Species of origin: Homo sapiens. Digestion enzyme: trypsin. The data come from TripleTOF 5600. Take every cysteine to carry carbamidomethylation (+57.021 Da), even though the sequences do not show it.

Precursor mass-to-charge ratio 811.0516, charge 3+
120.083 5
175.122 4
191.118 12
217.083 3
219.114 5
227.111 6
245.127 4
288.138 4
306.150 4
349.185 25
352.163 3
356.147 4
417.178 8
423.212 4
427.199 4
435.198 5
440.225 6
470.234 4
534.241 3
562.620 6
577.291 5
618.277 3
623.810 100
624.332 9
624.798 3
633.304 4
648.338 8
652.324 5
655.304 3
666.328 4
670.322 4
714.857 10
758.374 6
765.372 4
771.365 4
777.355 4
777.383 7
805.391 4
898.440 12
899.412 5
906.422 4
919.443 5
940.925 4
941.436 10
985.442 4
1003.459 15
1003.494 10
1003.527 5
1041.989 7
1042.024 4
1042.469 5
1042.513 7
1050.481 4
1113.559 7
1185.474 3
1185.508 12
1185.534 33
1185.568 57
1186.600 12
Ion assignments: 120.083 F immonium; 175.122 y1; 191.118 a2; 217.083 int SE; 219.114 b2; 245.127 y2-NH3; 288.138 b3-H2O; 306.150 b3; 349.185 y3; 356.147 int PEE; 417.178 b4-H2O; 435.198 b4; 577.291 y5; 623.810 y11++; 648.338 y6; 655.304 int PEEALD; 714.857 b13++; 765.372 y14++; 777.383 y7; 805.391 p-NH3+++; 906.422 y8; 919.443 b17-NH3++; 1003.459 y9; 1041.989 b19++; 1185.568 b11
Hits: {"AFSEVPDRAPDSRPEEALDSSR": "high"}
PTMs: none; Elemental formula: C101H159N31O39; Monoisotopic mass: 2430.1411 Da; Share of listed intensity explained: 59%; Cleavages seen: 12 of 21; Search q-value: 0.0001; From protein: Transmembrane protein 119 (TMEM119, Q4V9L6); Species: Homo sapiens; Observed mass: 2430.133 Da; Order not shown by the fragments: A1-F2, V5-R8, A9-D11, S12-R13, L18-D19